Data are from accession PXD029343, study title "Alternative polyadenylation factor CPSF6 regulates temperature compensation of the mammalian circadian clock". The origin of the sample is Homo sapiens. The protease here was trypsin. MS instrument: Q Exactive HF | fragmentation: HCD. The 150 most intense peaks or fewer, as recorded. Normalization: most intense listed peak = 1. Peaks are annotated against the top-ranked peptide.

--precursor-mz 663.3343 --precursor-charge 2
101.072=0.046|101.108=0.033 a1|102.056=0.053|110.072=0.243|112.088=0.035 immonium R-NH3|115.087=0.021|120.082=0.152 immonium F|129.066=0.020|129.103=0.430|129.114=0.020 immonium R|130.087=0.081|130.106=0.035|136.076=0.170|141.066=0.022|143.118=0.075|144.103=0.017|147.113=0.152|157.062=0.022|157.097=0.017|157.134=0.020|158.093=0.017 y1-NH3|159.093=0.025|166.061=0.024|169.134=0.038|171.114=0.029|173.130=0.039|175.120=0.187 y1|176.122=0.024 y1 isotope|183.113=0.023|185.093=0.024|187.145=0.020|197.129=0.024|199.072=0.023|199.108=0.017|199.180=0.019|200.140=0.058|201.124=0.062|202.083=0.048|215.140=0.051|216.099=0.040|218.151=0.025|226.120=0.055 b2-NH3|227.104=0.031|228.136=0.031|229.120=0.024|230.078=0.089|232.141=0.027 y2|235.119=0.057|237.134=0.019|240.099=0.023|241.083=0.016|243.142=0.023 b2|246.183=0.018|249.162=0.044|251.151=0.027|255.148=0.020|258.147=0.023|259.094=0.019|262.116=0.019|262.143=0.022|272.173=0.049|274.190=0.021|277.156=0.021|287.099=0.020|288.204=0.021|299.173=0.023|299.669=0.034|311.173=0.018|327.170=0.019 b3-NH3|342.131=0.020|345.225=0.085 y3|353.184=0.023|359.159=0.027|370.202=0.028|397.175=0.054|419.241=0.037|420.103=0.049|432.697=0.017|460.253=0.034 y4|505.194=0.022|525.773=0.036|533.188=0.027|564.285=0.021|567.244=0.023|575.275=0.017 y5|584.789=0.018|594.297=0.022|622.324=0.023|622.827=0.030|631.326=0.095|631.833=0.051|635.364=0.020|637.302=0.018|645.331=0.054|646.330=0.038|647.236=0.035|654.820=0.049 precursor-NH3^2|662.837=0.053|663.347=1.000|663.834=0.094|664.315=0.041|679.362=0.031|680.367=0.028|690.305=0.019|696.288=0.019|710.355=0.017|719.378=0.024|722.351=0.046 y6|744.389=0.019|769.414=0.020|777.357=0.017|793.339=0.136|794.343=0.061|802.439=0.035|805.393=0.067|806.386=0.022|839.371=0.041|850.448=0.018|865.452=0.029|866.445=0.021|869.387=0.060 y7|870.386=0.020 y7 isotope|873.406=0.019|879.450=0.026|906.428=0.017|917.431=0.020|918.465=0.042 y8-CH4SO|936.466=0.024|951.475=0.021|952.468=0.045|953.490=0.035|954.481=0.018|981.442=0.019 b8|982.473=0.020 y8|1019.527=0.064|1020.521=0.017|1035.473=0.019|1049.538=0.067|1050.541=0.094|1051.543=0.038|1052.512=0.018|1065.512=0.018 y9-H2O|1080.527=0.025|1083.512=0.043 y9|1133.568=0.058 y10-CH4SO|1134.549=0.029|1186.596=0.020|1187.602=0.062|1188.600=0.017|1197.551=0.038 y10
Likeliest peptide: KNTIM(ox)FDDIGR (very strong)
Chemical formula: C56H92N16O19S; Calculated mass: 1324.6445 Da; Matched intensity: 16%; Protein match: Ubiquitin-like domain-containing CTD phosphatase 1 (UBLCP1, Q8WVY7); Protein positions: 246-256; Taxon: Homo sapiens; Neutral mass: 1324.654 Da; Order taken from the database: none